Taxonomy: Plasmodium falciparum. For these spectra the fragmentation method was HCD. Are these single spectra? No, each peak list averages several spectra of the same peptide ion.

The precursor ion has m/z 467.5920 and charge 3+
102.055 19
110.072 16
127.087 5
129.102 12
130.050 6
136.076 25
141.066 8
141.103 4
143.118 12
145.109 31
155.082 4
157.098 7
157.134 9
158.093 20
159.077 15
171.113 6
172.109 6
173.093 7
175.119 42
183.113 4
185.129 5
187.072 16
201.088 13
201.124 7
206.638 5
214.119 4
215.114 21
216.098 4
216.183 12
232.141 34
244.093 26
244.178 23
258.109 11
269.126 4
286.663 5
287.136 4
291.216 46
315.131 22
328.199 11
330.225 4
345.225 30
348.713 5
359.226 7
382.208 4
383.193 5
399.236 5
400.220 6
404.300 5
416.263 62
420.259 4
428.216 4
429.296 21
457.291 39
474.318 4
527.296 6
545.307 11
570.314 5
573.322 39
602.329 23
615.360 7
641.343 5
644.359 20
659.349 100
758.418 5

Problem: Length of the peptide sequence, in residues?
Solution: 13 residues in total.

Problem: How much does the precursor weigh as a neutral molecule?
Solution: It is 1399.754 Da, since (m/z − 1.00728) × 3 gives that value.

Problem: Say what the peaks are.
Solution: 175.119 [y1] | 232.141 [y2] | 345.225 [y3] | 416.263 [y4] | 545.307 [y5] | 602.329 [y6] | 659.349 [y7] | 758.418 [y8] | 244.178 [b1] | 457.291 [b3] | 158.093 [y1-NH3] | 215.114 [y2-NH3] | 328.199 [y3-NH3] | 399.236 [y4-NH3] | 527.296 [y5-H2O] | 641.343 [y7-H2O] | 216.183 [a1] | 330.225 [a2] | 429.296 [a3] | 129.102 [internal VG-CO] | 143.118 [internal AV-CO] | 157.098 [internal VG] | 157.134 [internal AL-CO] | 159.077 [internal DA-CO] | 171.113 [internal AV] | 173.093 [internal EA-CO] | 185.129 [internal AL] | 187.072 [internal DA] | 201.088 [internal EA] | 214.119 [internal NV] | 244.093 [internal GGE] | 258.109 [internal GEA] | 315.131 [internal GGEA] | 102.055 [imm(E)] | 145.109 [intact tag]

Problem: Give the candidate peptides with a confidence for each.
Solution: [iTRAQ4plex]-VNVDAVGGEALGR, 99%

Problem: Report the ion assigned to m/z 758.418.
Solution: The ion y8 accounts for m/z 758.418: the last 8 residues (VGGEALGR), charge 1+.